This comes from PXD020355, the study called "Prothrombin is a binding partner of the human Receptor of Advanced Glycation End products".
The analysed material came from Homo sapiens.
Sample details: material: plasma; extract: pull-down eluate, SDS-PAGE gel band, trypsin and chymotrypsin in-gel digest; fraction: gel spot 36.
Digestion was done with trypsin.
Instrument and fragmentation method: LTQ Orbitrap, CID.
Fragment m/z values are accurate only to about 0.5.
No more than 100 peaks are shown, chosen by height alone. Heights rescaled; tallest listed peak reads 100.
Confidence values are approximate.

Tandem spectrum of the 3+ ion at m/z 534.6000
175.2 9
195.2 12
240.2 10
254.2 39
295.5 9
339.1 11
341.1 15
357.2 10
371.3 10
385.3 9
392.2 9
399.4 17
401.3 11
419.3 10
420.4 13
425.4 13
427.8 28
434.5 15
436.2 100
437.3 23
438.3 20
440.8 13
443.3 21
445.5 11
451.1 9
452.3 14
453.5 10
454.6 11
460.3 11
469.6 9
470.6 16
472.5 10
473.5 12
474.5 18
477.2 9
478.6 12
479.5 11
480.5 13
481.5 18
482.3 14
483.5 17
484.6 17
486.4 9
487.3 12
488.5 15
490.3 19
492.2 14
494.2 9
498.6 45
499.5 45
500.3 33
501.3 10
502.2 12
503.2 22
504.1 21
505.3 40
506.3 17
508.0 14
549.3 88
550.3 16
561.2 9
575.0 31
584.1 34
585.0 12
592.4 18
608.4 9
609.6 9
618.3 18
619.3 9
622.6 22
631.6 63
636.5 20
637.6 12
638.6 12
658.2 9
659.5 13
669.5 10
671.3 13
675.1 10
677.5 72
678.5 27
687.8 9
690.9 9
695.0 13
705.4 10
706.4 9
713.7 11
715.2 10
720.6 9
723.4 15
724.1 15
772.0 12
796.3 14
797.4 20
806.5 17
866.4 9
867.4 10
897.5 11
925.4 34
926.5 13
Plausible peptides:
  RPSPPTC[Carbamidomethyl]EKITC[Carbamidomethyl]R, 99%
PTMs: carbamidomethylation on C7 and carbamidomethylation on C12
Molecular formula: C65H112N22O21S2
Intensity explained: 34%
Protein: C4b-binding protein alpha chain (C4BPA, P04003)
Protein's organism: Homo sapiens
Neutral mass: 1600.778 Da
Termini: one end was not made by the enzyme
Stretches of unproven order: P4-C7, T11-C12
Fragment annotation: 175.2: y1+, 254.2: b2+, 436.2: y3+, 437.3: y3+ M+1, 549.3: y4+, 550.3: y4+ M+1, 575.0: b10-H2O++, 584.1: b10++, 631.6: y10++, 675.1: y11++, 677.5: y5+, 678.5: y5+ M+1, 723.4: y12++, 796.3: b7+, 806.5: y6+, 925.4: b8+, 926.5: b8+ M+1